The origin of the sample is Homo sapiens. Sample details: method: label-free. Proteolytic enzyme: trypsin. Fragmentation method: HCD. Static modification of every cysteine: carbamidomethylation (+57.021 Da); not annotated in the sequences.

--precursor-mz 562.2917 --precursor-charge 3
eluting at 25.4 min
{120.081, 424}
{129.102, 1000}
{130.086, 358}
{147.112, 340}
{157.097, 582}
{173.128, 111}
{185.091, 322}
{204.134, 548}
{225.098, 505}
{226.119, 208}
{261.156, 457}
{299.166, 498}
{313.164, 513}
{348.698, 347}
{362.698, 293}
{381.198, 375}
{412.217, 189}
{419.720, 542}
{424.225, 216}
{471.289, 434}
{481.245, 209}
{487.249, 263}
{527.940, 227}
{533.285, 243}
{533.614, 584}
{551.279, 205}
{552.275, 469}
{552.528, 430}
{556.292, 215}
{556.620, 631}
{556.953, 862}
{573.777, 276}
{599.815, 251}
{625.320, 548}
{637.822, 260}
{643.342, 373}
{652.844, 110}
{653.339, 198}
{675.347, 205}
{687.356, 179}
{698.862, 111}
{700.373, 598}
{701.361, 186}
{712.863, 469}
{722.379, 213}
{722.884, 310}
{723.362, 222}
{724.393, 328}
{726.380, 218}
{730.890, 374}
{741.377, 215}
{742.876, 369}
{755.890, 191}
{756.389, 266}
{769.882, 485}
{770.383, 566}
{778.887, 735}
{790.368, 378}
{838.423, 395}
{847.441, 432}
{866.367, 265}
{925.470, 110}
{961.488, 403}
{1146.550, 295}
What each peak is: 147.112 y1; 204.134 y2; 261.156 y3; 487.249 y5; 700.373 y7; 847.441 y8; 424.225 y8++; 961.488 y9; 481.245 y9++; 652.844 y12++; 730.890 y13++; 533.285 y14+++; 225.098 b2; 381.198 b3; 625.320 b5; 313.164 b5++; 724.393 b6; 362.698 b6++; 838.423 b7; 419.720 b7++; 599.815 b10++; 712.863 b12++; 741.377 b13++; 769.882 b14++; 129.102 y1-H2O; 130.086 y1-NH3; 722.379 y13-NH3++; 556.292 parent-H2O+++; 556.620 parent-NH3+++; 120.081 immonium F; 556.953 parent-NH3+++ isotope; 722.884 y13-NH3++ isotope; 770.383 b14++ isotope
Match: SHRPFVNFGRPEGGK
ID confidence: almost certain, 99%
PTMs: none; Monoisotopic mass: 1683.8594 Da; Precursor mass error: -3.6 ppm; Matched intensity: 59%; Protein: RNA-binding protein 12B (RBM12B, Q8IXT5); Species: Homo sapiens; Order not shown by the fragments: P4-F5, G9-R10, P11-E12